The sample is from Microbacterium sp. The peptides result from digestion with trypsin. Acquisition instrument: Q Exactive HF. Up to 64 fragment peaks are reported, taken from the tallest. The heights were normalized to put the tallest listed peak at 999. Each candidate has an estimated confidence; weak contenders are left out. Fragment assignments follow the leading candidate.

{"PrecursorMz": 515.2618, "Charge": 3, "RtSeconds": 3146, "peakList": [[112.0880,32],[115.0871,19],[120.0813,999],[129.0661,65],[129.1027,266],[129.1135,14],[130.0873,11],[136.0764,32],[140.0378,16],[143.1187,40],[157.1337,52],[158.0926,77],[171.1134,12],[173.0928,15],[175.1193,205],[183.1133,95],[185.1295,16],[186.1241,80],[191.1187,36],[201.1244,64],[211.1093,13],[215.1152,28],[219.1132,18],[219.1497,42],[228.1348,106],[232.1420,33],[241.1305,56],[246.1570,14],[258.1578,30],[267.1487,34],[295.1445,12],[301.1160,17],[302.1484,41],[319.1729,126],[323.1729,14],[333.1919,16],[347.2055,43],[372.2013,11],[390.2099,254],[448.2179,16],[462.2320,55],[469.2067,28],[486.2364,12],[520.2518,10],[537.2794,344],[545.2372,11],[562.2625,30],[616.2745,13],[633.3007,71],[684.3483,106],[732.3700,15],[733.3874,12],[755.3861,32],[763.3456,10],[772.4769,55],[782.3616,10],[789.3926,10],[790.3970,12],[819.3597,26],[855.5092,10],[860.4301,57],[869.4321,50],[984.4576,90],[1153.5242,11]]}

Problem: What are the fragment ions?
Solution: y1 +R = 175.12, y2 +G = 232.14, y3 +S = 319.17, y4 +A = 390.21, y5 +F = 537.28, y6 +F = 684.35, y7 +A = 755.39, y8 +N = 869.43, y9 +D = 984.46, b2 +GA = 129.07, b3 +V = 228.13, b8 = 789.39, b9 +A = 860.43, y1-NH3 = 158.09, y2-NH3 = 215.12, y3-NH3 = 302.15, y4-H2O = 372.20, y5-NH3 = 520.25, AV-CO internal = 143.12, AV internal = 171.11, GK internal = 186.12, AF-CO internal = 191.12, AF internal = 219.11, FF-CO internal = 267.15, FF internal = 295.14, DNA internal = 301.12, imm R-NH3 = 112.09, imm F = 120.08, imm R = 129.11

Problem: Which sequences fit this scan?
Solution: GAVFGKDNAFFASGR (prob. 99%)
Likely interfering peptide: NGVAEAAIDAANDASR (3+), giving y3 = 333.19, y4 = 448.22, y5 = 562.26, y6 = 633.30, y8 = 819.36